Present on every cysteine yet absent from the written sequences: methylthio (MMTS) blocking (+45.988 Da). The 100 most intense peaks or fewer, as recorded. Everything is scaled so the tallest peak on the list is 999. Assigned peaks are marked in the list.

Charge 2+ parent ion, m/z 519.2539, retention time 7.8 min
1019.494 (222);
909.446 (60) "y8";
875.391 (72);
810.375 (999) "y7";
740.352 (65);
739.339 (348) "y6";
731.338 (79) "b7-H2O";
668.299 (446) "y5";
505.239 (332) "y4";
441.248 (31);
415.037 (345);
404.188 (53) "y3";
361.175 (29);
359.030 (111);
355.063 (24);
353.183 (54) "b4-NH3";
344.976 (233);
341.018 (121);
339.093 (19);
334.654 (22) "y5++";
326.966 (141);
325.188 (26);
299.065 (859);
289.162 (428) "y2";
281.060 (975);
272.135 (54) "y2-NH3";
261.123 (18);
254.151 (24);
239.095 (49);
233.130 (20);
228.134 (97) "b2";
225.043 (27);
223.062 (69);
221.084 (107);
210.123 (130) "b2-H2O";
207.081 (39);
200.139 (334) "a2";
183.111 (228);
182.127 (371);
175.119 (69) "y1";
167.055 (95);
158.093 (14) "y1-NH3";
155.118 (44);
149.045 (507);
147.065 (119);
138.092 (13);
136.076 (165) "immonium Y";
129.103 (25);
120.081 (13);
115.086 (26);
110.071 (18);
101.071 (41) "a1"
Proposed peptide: QVAAYTDNR
Reliability: 99%
PTMs: none
Theoretical neutral mass: 1036.4938 Da

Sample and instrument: Biological source: Acipenser baerii. The proteins underwent trypsin digestion. Data acquired on Orbitrap Exploris 480.